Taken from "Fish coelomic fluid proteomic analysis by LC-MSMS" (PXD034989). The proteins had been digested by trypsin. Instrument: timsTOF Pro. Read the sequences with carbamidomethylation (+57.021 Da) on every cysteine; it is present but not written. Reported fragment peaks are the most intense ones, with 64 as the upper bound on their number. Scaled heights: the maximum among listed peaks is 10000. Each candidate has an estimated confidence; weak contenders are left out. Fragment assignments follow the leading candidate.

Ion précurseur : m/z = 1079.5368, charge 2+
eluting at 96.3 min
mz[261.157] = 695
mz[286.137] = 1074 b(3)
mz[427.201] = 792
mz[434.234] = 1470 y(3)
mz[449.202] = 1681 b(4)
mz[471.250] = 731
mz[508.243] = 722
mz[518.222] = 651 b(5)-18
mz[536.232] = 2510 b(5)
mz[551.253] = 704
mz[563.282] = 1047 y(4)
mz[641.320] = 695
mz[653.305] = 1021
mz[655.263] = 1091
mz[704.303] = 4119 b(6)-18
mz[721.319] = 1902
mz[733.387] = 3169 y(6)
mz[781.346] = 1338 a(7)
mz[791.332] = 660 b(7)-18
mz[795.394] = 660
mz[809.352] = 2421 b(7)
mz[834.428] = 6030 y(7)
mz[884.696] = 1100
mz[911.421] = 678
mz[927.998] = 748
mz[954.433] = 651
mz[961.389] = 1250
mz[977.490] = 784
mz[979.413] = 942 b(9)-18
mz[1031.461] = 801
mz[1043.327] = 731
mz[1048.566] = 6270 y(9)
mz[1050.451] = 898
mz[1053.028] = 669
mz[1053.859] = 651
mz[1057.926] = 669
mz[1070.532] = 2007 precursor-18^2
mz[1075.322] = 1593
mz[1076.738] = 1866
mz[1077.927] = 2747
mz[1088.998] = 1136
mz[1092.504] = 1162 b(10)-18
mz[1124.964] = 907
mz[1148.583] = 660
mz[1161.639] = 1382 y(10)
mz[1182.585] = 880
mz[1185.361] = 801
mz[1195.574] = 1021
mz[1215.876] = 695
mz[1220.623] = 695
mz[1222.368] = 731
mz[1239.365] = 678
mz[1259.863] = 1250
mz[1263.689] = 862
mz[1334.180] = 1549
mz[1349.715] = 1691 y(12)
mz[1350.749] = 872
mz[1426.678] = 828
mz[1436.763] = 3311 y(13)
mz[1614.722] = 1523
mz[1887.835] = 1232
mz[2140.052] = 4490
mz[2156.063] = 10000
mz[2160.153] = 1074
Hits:
* DGLYSWSSTLTLTGLEWTK | 99%
Modifications: none | Molecular formula: C99H148N22O32 | Theoretical neutral mass: 2157.0630 Da | Intensity explained: 43% | Bond coverage: 11 of 18 | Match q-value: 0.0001 | Order not shown by the fragments: D1-L3, S8-T9, T11-L12, G14-L15, W17-K19